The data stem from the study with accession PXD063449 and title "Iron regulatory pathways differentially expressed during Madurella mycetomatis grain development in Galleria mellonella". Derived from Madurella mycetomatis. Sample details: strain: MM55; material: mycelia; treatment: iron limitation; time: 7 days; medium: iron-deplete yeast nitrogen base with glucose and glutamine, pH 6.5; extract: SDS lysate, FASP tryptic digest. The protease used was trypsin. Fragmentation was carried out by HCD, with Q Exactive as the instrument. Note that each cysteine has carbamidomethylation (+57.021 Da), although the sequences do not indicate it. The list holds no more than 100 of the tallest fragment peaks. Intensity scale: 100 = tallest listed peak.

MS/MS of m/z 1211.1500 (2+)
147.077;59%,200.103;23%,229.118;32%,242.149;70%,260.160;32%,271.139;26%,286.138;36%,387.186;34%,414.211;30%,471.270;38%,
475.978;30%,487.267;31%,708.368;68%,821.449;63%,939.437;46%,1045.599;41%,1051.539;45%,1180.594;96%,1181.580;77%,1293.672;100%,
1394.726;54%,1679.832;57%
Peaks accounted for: [(147.077, "y1"), (200.103, "internal-AQ"), (229.118, "internal-VE"), (242.149, "b2"), (260.160, "y2"), (271.139, "internal-AAQ"), (286.138, "internal-GID"), (387.186, "internal-TGID"), (708.368, "b6"), (821.449, "b7"), (1051.539, "b9"), (1180.594, "b10"), (1293.672, "b11"), (1394.726, "b12"), (1679.832, "b15")]
Potential peptides:
  IQVEHTITEEITGIDIVAAQIQ	highly likely
Modifications: none | Formula: C106H177N27O37 | Theoretical neutral mass: 2420.2799 Da | Precursor error: +2.3 ppm | Share of listed intensity explained: 73% | Protein: Pyruvate carboxylase (MMYC01_202948, A0A175WCZ7) | Protein positions: 332-353